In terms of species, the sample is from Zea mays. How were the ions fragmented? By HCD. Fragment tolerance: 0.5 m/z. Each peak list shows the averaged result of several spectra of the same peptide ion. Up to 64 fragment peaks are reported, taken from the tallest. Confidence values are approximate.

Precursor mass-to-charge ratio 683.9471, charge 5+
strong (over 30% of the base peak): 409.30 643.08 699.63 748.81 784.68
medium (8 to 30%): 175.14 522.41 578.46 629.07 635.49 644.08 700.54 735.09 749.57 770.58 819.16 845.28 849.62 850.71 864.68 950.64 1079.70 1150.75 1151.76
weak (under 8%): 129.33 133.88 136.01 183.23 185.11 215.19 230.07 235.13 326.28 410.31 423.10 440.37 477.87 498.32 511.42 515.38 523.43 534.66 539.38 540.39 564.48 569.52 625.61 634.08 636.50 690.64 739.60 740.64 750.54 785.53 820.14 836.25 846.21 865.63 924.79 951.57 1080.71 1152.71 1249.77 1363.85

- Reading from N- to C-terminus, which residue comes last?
  R, arginine.

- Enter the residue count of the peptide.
  It contains 29 residues.

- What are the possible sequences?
  1. RRSDEFYNSELVAC(+57.02)PLDNVAETTILLPHR [secure]

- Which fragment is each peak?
  b10^2+ at 643.08, b11^2+ at 699.63, b12^2+ or y20-H2O^3+ at 748.81, y3 at 409.30, b13^2+ at 784.68, y10 at 1150.75, y5 at 635.49, y4 at 522.41, b14^2+ at 864.68, y15^2+ at 845.28, y8 at 950.64, y10 isotope at 1151.76, y9 at 1079.70, y1 at 175.14, y7 at 849.62, b9^2+ at 578.46, y3 isotope at 410.31, y5 isotope at 636.50, y9 isotope at 1080.71, b4 at 515.38, imm. Y at 136.01, y4 isotope at 523.43, y11^2+ at 625.61, y12 at 1363.85, b7^2+ at 477.87, y11 at 1249.77, b4-NH3 at 498.32

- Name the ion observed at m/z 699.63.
  m/z 699.63 represents b11^2+, namely the first 11 residues (RRSDEFYNSEL), charge 2+.

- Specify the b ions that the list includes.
  b4, b7, b9, b10, b11, b13 and b14.

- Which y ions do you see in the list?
  y1, y3, y4, y5, y7, y8, y9, y10, y11, y12 and y15.